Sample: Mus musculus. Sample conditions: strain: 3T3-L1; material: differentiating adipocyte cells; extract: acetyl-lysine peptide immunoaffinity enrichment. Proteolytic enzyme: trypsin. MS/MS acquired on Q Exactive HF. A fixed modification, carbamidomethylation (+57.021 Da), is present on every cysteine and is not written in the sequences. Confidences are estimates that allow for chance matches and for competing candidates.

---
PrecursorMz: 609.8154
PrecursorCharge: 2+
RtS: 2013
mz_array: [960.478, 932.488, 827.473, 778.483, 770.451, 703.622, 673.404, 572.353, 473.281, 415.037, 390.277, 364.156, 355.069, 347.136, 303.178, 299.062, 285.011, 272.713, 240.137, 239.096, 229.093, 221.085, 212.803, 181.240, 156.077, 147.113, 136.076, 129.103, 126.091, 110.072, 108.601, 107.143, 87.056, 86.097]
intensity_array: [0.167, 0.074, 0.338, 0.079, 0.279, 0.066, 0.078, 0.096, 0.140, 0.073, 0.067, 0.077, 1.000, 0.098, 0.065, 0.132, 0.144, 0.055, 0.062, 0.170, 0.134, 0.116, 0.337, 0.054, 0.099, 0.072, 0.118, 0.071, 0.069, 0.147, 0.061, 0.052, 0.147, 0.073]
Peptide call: GGNYGPTVAVQR
Confidence: 99%
Formula: C52H83N17O17; Calculated mass: 1217.6153 Da; Matched intensity: 29%; Bonds covered: 7 of 11; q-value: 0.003; Termini: one end was not made by the enzyme; Residues the ladder does not order: G1-N3, A9-V10, Q11-R12
Peaks accounted for: 827.473 is y8 | 770.451 is y7 | 87.056 is a2 | 473.281 is y4 | 229.093 is b3 | 136.076 is immonium Y | 572.353 is y5 | 673.404 is y6 | 303.178 is y2